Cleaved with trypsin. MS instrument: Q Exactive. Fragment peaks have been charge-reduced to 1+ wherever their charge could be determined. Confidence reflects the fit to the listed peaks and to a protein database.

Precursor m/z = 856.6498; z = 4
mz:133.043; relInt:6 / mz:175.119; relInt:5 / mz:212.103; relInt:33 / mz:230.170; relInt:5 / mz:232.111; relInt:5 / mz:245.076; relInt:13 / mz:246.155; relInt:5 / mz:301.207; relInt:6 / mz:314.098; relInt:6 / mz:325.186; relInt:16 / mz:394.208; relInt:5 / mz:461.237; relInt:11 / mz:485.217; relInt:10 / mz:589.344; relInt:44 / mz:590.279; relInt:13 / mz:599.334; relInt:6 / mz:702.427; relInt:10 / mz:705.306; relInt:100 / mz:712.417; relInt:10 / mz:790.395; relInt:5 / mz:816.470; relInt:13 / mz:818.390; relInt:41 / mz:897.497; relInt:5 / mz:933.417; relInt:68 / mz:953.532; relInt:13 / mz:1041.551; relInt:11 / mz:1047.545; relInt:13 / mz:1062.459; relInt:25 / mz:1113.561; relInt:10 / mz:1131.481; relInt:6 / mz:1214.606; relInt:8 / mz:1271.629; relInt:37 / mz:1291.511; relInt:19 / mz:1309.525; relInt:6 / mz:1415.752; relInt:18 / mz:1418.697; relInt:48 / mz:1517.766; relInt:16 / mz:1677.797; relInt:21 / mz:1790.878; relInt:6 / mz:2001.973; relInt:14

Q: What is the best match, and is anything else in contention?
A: (tmt)-AC(cam)EDIDEC(cam)SLPNIC(cam)VFGTC(cam)HNLPGLFR [0.99]

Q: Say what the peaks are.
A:
  175.119 y1
  589.344 y5
  702.427 y6
  816.470 y7
  953.532 y8
  1113.561 y9
  1214.606 y10
  1271.629 y11
  1418.697 y12
  1517.766 y13
  1677.797 y14
  1790.878 y15
  2001.973 y17
  301.207 b1
  461.237 b2
  590.279 b3
  705.306 b4
  818.390 b5
  933.417 b6
  1062.459 b7
  1309.525 b9
  1291.511 b9-H2O
  790.395 a5
  212.103 int. PN
  245.076 int. ED
  325.186 int. LPN
  485.217 int. PNIC(cam)
  133.043 C(cam) immonium
  230.170 intact tag